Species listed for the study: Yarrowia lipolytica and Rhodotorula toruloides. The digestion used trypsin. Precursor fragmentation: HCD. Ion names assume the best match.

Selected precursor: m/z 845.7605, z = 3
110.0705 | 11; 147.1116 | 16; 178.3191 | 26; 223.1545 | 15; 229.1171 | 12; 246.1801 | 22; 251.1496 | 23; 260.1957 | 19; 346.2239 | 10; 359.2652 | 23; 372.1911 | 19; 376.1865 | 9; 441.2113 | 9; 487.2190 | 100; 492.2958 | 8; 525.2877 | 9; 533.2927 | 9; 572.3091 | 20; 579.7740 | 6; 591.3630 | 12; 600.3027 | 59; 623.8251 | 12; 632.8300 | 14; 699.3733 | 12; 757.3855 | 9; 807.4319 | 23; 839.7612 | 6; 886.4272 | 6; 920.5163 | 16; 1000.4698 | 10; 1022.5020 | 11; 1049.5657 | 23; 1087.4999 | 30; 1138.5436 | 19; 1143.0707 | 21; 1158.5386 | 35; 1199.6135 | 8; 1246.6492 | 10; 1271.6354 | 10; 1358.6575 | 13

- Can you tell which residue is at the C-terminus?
  The residue is lysine (K).

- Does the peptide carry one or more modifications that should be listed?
  Negative.

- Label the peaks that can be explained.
  147.11 -> y1 +K, 260.20 -> y2 +L, 533.29 -> y5 +GTD, 757.39 -> y7 +SH, 886.43 -> y8 +E, 1000.47 -> y9 +N, 1087.50 -> y10 +S, 1158.54 -> y11 +A, 579.77 -> y11++, 1271.64 -> y12 +L, 1358.66 -> y13 +S, 1022.50 -> y19++, 1143.07 -> y21++ +LQ, 1199.61 -> y22++ +L, 251.15 -> b2 +HL, 492.30 -> b4 +LQ, 591.36 -> b5 +V, 807.43 -> b7 +SE, 920.52 -> b8 +L, 1049.57 -> b9 +E, 525.29 -> b9++, 632.83 -> b11++ +QS, 1138.54 -> b21++, 346.22 -> b3-H2O, 1246.65 -> b11-H2O, 623.83 -> b11-H2O++, 223.15 -> a2, 839.76 -> prec-H2O+++, 229.12 -> int(DL), 110.07 -> H immonium

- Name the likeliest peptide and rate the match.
  HLLQVSELEQSLASNESHGTDLK
Probability correct: 0.99
Runners-up: none

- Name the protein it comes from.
  BY PROTMAP: gi|342319034|gb|EGU10986.1| Vacuolar protein sorting-associated protein 45 [Rhodotorula glutinis ATCC 204091] (FGENESH: predicted gene_14.73, A0A0K3CPN8, Rhodotorula toruloides), residues 623 to 645 (other genes whose proteins hold it: 3).

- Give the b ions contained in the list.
  b2, b4, b5, b7, b8, b9, b11 and b21.

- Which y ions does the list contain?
  y1, y2, y5, y7, y8, y9, y10, y11, y12, y13, y19, y21 and y22.